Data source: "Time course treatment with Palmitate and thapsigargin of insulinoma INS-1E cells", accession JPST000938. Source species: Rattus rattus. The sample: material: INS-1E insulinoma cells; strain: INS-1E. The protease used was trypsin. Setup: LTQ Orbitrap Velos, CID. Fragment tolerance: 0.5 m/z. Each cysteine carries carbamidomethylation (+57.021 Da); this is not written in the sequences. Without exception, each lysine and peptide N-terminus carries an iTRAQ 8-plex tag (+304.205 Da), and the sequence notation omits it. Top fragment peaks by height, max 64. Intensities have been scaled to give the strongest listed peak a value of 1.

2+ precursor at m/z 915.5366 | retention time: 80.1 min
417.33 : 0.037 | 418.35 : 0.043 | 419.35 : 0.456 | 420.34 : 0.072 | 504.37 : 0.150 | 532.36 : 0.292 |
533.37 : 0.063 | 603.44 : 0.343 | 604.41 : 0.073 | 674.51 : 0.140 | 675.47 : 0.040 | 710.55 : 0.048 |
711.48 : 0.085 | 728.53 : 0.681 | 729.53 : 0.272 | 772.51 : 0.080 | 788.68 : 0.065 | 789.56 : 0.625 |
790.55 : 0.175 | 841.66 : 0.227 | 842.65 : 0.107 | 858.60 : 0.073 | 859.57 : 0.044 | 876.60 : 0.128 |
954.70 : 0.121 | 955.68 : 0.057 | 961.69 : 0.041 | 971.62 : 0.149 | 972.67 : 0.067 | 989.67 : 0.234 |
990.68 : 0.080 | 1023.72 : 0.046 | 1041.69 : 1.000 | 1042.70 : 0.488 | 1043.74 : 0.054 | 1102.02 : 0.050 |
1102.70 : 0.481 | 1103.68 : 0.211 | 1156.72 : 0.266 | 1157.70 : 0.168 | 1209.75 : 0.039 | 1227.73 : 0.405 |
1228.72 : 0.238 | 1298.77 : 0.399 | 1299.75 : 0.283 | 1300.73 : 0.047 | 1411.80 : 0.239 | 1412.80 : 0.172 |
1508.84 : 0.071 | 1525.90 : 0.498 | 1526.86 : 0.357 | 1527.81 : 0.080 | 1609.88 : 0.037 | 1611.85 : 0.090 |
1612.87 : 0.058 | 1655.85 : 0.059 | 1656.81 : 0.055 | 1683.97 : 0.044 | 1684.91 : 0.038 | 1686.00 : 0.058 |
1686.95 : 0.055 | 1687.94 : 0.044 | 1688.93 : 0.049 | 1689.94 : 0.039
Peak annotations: y3 +LER = 417.33, y6 +PTL = 728.53, y7 +L = 841.66, y8 +L = 954.70, y9 +S = 1041.69, y10 +D = 1156.72, y11 +A = 1227.73, y12 +A = 1298.77, y13 +L = 1411.80, b1 +N = 419.35, b2 +L = 532.36, b3 +A = 603.44, b4 +A = 674.51, b5 +D = 789.56, b6 +S = 876.60, b7 +L = 989.67, b8 +L = 1102.70, y6-18 = 710.55, y6-17 = 711.48, y9-18 = 1023.72, y11-18 = 1209.75, b5-17 = 772.51, b6-18 = 858.60, b7-18 = 971.62, b12-18 = 1508.84, a2 = 504.37, a7 = 961.69, b1 isotope = 420.34, b2 isotope = 533.37, b3 isotope = 604.41, b4 isotope = 675.47, y6 isotope = 729.53, b5 isotope = 790.55, y7 isotope = 842.65, y8 isotope = 955.68, b7 isotope = 990.68, y9 isotope = 1042.70, b8 isotope = 1103.68, y10 isotope = 1157.70, y11 isotope = 1228.72, y12 isotope = 1299.75, y13 isotope = 1412.80
Possible sequences:
#1 NLAADSLLPTLLER, 0.99
PTMs: only the fixed ones | Calculated monoisotopic mass: 1829.0565 Da | Error: +1.2 ppm | Bond coverage: 9 of 13 | Protein match: Dedicator of cytokinesis 6 (Dock6, A0A8I6ANH8) | Location: 196-209